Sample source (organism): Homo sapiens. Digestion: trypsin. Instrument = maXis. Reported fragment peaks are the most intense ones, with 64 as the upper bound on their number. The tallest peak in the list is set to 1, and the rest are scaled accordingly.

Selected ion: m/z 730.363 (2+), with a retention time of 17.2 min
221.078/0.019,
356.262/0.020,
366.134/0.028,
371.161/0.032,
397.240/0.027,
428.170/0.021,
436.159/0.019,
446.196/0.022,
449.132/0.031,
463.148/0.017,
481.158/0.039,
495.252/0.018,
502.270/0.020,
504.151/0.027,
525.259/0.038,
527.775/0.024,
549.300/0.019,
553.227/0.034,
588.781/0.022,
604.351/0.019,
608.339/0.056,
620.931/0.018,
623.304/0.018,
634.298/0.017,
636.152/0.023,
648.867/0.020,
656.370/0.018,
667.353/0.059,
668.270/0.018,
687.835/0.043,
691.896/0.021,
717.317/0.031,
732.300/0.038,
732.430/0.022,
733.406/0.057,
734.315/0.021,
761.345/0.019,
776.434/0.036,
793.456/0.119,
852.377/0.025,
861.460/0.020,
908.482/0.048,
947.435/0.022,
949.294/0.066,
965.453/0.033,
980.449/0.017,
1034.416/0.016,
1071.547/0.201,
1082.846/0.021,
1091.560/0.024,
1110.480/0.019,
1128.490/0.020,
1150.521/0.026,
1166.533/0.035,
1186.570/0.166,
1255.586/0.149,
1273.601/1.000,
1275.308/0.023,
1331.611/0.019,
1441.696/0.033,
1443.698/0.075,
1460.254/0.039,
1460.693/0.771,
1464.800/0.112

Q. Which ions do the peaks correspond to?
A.
495.252 y4
608.339 y5 +L
793.456 y7 +GK
908.482 y8 +D
1071.547 y9 +Y
1186.570 y10 +D
1273.601 y11 +S
852.377 b8
965.453 b9 +L
1166.533 b11 +SN
776.434 y7-NH3
1255.586 y11-H2O
371.161 b4-H2O
947.435 b9-H2O
481.158 int(SDYD)

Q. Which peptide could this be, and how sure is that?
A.
- SVSDYDGKLSNFK | probable, 90%